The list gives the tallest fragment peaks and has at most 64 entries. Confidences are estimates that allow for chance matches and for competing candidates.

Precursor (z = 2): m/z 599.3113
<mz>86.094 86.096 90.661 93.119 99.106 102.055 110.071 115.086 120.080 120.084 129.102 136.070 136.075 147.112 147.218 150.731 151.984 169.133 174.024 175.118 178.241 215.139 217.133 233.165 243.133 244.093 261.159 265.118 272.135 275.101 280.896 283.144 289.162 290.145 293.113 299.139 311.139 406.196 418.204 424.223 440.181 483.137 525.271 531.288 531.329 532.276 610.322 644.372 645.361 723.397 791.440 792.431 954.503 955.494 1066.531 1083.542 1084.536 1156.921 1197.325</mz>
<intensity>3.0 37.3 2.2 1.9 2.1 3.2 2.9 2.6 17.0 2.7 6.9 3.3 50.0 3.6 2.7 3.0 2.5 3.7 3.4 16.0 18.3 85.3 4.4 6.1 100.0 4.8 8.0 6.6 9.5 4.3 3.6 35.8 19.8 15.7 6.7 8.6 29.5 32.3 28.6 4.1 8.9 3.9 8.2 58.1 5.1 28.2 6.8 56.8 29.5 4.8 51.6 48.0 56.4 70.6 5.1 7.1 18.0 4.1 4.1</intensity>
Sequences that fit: no reliable match
Observed mass: 1196.608 Da

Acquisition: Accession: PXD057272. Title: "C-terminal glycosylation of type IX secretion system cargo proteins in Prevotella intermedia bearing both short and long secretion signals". Sample organism: Prevotella intermedia ATCC 25611 = DSM 20706. Recorded for this sample: strain: ATCC 25611; medium: brain-heart infusion and tryptic soy broth with hemin, vitamin K and cysteine; time: 24 h growth. The digesting enzyme was trypsin. The fragmentation method was HCD, and the measurements were made on Orbitrap Fusion Lumos.